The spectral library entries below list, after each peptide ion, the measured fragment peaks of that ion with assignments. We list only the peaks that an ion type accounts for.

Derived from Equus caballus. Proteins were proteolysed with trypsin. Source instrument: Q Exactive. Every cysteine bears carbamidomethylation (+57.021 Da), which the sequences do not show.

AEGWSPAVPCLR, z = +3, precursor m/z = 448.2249
productMz=102.055; intensity=11.7; ann=immonium E | productMz=141.102; intensity=6.3; ann=int(PA-CO) | productMz=158.092; intensity=5.4; ann=y1-NH3 | productMz=159.092; intensity=19.2; ann=immonium W |
productMz=167.081; intensity=3.7; ann=int(SP-H2O) | productMz=169.097; intensity=15.9; ann=int(PA) | productMz=173.092; intensity=14.8; ann=a2 | productMz=175.119; intensity=25.9; ann=y1 |
productMz=185.092; intensity=6.8; ann=int(SP) | productMz=197.129; intensity=3.4; ann=int(VP) | productMz=201.087; intensity=9.5; ann=b2 | productMz=216.113; intensity=6.3; ann=int(GW-CO) |
productMz=230.096; intensity=10.5; ann=int(PC-CO) | productMz=238.119; intensity=4.0; ann=int(SPA-H2O) | productMz=244.108; intensity=7.5; ann=int(GW) | productMz=246.127; intensity=10.2; ann=int(CL-CO) |
productMz=256.129; intensity=9.0; ann=int(SPA) | productMz=258.091; intensity=21.0; ann=int(PC) | productMz=258.108; intensity=4.8; ann=b3 | productMz=271.177; intensity=3.1; ann=y2-NH3 |
productMz=273.147; intensity=21.3; ann=y4 2+ | productMz=274.121; intensity=3.4; ann=int(CL) | productMz=288.203; intensity=9.3; ann=y2 | productMz=331.141; intensity=3.3; ann=int(GWS) |
productMz=371.175; intensity=4.7; ann=int(PCL) | productMz=431.207; intensity=6.9; ann=y3-NH3 | productMz=513.205; intensity=3.6; ann=b5-H2O | productMz=528.260; intensity=10.7; ann=y4-NH3 |
productMz=531.220; intensity=8.9; ann=b5 | productMz=545.287; intensity=100.0; ann=y4 | productMz=644.357; intensity=6.2; ann=y5 | productMz=699.310; intensity=3.3; ann=b7 |
productMz=715.392; intensity=4.6; ann=y6 | productMz=812.444; intensity=3.8; ann=y7
Estimated confidence: 99%

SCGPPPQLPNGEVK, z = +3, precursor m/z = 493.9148
productMz=101.071; intensity=31.8; ann=immonium Q | productMz=102.056; intensity=21.0; ann=immonium E | productMz=129.102; intensity=100.0; ann=y1-H2O | productMz=130.086; intensity=36.6; ann=y1-NH3 |
productMz=133.043; intensity=9.4; ann=immonium C(cam) | productMz=147.113; intensity=44.1; ann=y1 | productMz=246.181; intensity=26.9; ann=y2 | productMz=269.124; intensity=14.0; ann=int(PNG) |
productMz=301.114; intensity=18.2; ann=int(NGE) | productMz=305.091; intensity=12.1; ann=b3 | productMz=322.174; intensity=13.6; ann=y6 2+ | productMz=323.172; intensity=15.8; ann=int(PPQ) |
productMz=398.167; intensity=42.0; ann=int(PNGE) | productMz=402.144; intensity=41.4; ann=b4 | productMz=420.223; intensity=15.5; ann=int(PPPQ) | productMz=432.246; intensity=12.6; ann=y4 |
productMz=481.187; intensity=12.5; ann=b5-H2O | productMz=497.235; intensity=14.0; ann=int(PNGEV) | productMz=499.198; intensity=36.6; ann=b5 | productMz=546.287; intensity=11.3; ann=y5 |
productMz=643.341; intensity=71.5; ann=y6 | productMz=756.423; intensity=15.5; ann=y7
Estimated confidence: 99%

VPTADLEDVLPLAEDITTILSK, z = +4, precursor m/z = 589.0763
productMz=102.055; intensity=44.8; ann=immonium E | productMz=129.102; intensity=74.8; ann=y1-H2O | productMz=130.086; intensity=38.8; ann=y1-NH3 | productMz=147.113; intensity=44.3; ann=y1 |
productMz=169.134; intensity=32.0; ann=a2 | productMz=197.129; intensity=29.3; ann=b2 | productMz=216.134; intensity=20.9; ann=y2-H2O | productMz=234.145; intensity=93.2; ann=y2 |
productMz=270.145; intensity=16.1; ann=int(PTA) | productMz=282.181; intensity=41.6; ann=int(PLA) | productMz=298.176; intensity=34.6; ann=b3 | productMz=316.114; intensity=25.0; ann=int(AED) |
productMz=316.187; intensity=14.8; ann=int(ITT) | productMz=347.229; intensity=74.8; ann=y3 | productMz=358.161; intensity=14.2; ann=int(DLE) | productMz=385.172; intensity=61.8; ann=int(PTAD) |
productMz=411.224; intensity=30.2; ann=int(PLAE) | productMz=429.197; intensity=13.8; ann=int(ADLE) | productMz=460.313; intensity=26.9; ann=y4 | productMz=484.241; intensity=28.6; ann=b5 |
productMz=498.257; intensity=24.2; ann=int(PTADL) | productMz=526.251; intensity=56.7; ann=int(PLAED) | productMz=561.360; intensity=46.6; ann=y5 | productMz=597.324; intensity=19.5; ann=b6 |
productMz=627.298; intensity=20.9; ann=int(PTADLE) | productMz=650.872; intensity=14.9; ann=y12 2+ | productMz=662.409; intensity=53.7; ann=y6 | productMz=726.368; intensity=23.3; ann=b7 |
productMz=823.385; intensity=15.7; ann=b8-H2O | productMz=841.393; intensity=100.0; ann=b8 | productMz=940.463; intensity=47.1; ann=b9 | productMz=1053.542; intensity=13.3; ann=b10 |
productMz=1090.599; intensity=25.8; ann=y10
Estimated confidence: 99%